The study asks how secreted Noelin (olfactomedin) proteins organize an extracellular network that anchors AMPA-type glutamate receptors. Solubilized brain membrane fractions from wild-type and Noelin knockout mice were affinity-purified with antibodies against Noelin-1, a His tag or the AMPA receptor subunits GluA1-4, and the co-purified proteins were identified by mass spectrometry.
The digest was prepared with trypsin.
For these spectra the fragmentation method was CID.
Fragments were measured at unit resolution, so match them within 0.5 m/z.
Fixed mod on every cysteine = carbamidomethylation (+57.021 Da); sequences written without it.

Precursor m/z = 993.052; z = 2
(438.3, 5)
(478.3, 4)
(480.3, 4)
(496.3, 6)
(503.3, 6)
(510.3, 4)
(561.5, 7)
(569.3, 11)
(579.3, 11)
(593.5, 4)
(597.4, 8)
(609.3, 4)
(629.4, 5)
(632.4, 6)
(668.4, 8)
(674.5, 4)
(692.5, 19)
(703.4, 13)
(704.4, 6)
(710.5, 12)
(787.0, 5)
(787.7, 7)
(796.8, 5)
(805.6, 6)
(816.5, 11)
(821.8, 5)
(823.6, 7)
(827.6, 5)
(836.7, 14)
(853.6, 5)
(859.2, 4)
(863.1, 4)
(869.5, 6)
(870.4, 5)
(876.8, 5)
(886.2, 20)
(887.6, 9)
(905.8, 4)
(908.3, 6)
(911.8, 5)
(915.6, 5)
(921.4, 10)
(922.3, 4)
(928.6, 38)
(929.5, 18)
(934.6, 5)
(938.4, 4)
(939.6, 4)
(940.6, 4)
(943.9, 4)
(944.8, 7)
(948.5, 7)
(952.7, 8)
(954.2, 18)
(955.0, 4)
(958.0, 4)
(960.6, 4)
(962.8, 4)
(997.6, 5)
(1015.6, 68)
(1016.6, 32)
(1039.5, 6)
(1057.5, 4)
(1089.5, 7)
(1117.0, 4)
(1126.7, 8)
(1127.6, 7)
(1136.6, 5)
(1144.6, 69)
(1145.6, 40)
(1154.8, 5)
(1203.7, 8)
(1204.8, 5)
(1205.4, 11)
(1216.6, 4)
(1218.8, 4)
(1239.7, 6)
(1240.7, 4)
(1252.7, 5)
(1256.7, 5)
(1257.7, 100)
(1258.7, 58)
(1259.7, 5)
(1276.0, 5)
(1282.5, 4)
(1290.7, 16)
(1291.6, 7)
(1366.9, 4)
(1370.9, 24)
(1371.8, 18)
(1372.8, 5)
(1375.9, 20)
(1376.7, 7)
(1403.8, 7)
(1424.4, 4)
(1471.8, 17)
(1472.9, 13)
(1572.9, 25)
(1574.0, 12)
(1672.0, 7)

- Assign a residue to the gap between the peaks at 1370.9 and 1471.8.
  Observed 100.9, residue mass 101.0, matched to threonine (T).

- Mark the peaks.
  438.3 is y3 +YKK, 569.3 is y4 +M, 668.4 is y5 +V, 928.6 is y7 +PY, 1015.6 is y8 +S, 1144.6 is y9 +E, 1257.7 is y10 +L, 629.4 is y10(2+), 1370.9 is y11 +I, 1471.8 is y12 +T, 1572.9 is y13 +T, 787.0 is y13(2+), 1672.0 is y14 +V, 836.7 is y14(2+), 886.2 is y15(2+) +V, 1154.8 is b11, 997.6 is y8-H2O, 1126.7 is y9-H2O, 1239.7 is y10-H2O, 496.3 is b5-H2O, 597.4 is b6-H2O, 710.5 is b7-H2O, 823.6 is b8-H2O, 952.7 is b9-H2O, 1136.6 is b11-H2O, 929.5 is y7+i, 1016.6 is y8+i, 1145.6 is y9+i, 1258.7 is y10+i, 1371.8 is y11+i, 1472.9 is y12+i, 1574.0 is y13+i

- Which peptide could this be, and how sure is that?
  TIVVTTILESPYVMYKK (99%)